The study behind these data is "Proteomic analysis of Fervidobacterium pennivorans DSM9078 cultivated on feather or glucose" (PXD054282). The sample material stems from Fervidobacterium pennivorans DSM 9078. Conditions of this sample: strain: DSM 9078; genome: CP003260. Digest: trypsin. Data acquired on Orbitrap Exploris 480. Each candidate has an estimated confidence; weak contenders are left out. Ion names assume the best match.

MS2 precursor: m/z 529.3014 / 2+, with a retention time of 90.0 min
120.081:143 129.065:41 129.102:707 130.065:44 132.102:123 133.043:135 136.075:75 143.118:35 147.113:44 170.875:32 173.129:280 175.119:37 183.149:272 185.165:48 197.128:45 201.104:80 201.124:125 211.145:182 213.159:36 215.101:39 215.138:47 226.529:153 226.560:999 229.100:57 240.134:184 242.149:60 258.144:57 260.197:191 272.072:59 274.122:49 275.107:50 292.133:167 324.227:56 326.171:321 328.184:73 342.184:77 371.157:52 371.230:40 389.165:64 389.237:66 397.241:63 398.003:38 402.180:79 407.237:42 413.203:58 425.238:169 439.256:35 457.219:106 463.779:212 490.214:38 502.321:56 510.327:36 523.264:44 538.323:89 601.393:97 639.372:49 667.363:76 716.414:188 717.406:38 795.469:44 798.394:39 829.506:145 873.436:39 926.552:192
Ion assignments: [(326.171, "int PLD"), (463.779, "y8++"), (926.552, "y8+"), (260.197, "y2+"), (716.414, "y6+"), (425.238, "int PLDV"), (829.506, "y7+"), (132.102, "y1+"), (457.219, "b4+"), (601.393, "y5+"), (538.323, "int PLDVL"), (201.104, "a2+"), (342.184, "b3+"), (667.363, "int PLDVLE"), (328.184, "int LDV"), (389.237, "y3+"), (229.100, "b2+"), (502.321, "y4+"), (371.230, "y3-H2O+"), (798.394, "b7+")]
Proposed sequence: MPLDVLEKL, 99%
Chemical formula: C48H84N10O14S | Monoisotopic mass: 1056.5889 Da | Error: -0.6 ppm | Backbone bonds with an ion: 8 of 8 | Protein: Acetamidase/formamidase (Ferpe_0150, H9U9W0) | Location: 288-296 | Organism: Fervidobacterium pennivorans | Peptide ends: one end was not made by the enzyme | Order taken from the database: none